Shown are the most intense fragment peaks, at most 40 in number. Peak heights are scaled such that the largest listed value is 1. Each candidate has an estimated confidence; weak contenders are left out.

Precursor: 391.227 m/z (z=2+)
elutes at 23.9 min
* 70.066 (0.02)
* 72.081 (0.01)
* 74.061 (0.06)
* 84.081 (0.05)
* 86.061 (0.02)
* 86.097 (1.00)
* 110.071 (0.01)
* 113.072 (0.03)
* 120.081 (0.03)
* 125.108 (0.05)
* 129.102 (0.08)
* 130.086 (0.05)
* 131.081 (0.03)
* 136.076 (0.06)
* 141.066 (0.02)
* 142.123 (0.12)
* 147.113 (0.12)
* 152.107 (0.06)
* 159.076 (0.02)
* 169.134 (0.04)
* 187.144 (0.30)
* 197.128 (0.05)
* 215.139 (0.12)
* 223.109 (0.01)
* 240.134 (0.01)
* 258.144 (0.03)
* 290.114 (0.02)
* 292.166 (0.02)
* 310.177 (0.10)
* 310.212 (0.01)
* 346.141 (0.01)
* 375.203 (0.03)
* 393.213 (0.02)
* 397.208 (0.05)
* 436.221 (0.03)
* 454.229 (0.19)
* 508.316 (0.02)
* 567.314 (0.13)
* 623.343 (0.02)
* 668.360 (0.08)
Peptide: LTIGSYK
Match probability: 99%
Also possible: -
Formula: C36H60N8O11
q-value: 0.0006
Protein's organism: Homo sapiens
Neutral mass: 780.439 Da
Termini: one end was not made by the enzyme
Labelled peaks: {"86.097": "immonium L/I", "187.144": "a2", "454.229": "y4", "567.314": "y5", "215.139": "b2", "147.113": "y1", "310.177": "y2", "129.102": "y1-18", "668.360": "y6", "136.076": "immonium Y", "74.061": "immonium T", "84.081": "immonium K-17", "397.208": "y3", "197.128": "b2-18", "130.086": "y1-17", "258.144": "int(IGS)", "436.221": "y4-18", "292.166": "y2-18", "310.212": "b3-18", "240.134": "int(IGS-18)"}

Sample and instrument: Biological source: Homo sapiens. Anti-Flag or IgG agarose pull-down from HSV-1-infected HEK293T expressing Flag-CAD; on-bead DTT/IAA reduction-alkylation, trypsin digestion, C18 desalting; C18 PepMap nanoLC, Q Exactive positive mode, top-14 DDA; Proteome Discoverer SEQUEST with Minora label-free quantification. Sample details: strain: HEK293T; material: cell lysate; genotype: overexpression of Flag-tagged CAD; treatment: HSV-1 infection. enzyme=trypsin. Fragmentation by HCD; spectra measured on Q Exactive.